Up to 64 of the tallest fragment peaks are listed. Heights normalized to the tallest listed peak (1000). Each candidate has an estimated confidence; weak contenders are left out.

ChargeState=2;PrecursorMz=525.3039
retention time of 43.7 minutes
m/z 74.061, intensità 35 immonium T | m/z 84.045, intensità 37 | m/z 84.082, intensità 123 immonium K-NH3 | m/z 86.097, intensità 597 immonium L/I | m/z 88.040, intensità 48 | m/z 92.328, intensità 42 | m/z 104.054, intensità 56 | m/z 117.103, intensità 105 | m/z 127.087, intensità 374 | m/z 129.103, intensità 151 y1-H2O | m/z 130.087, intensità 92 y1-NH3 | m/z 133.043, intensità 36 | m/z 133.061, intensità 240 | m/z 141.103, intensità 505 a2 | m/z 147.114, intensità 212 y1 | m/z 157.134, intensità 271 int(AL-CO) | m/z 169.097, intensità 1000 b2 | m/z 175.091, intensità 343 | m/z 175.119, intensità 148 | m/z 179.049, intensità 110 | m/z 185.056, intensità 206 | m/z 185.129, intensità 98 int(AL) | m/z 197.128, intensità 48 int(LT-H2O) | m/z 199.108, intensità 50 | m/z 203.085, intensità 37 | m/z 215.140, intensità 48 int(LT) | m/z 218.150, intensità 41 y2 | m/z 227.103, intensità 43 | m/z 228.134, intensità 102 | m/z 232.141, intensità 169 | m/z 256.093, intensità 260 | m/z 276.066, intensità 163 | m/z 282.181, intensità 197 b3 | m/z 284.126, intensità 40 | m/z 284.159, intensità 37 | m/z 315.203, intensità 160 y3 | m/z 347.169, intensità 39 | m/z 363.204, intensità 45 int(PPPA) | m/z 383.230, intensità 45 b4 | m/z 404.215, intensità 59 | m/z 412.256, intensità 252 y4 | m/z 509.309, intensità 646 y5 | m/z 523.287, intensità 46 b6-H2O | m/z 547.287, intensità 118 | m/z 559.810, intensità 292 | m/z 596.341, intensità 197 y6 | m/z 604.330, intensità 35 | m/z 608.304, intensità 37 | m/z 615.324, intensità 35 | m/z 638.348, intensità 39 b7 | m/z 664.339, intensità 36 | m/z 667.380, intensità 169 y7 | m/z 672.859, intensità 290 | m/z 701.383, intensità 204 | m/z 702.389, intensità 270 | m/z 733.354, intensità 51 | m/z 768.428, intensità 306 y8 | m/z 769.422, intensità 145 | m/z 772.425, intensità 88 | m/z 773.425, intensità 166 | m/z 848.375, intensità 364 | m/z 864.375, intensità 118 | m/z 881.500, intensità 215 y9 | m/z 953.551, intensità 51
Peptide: PALTASPPPAK (prob. 99%)
Mods: none; Formula: C48H80N12O14; Calculated monoisotopic mass: 1048.5917 Da; Intensity explained: 52%; Bonds covered: 9 of 10; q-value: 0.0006; Measured neutral mass: 1048.593 Da; Order taken from the database: P1-A2

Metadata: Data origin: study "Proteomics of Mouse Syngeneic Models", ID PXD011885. Species sampled: Mus musculus. Lysis in 100 mM sodium carbonate; 20,000 g pellet as membrane fraction solubilised in RIPA; FASP digestion with trypsin/LysC; nano-LC C18 EASY-Spray column on Q Exactive, label-free (LFQ). Sample details: strain: F9; tumor type: teratocarcinoma; extract: membrane-enriched fraction. Proteins were digested with trypsin. Instrument: Q Exactive (fragmentation by HCD).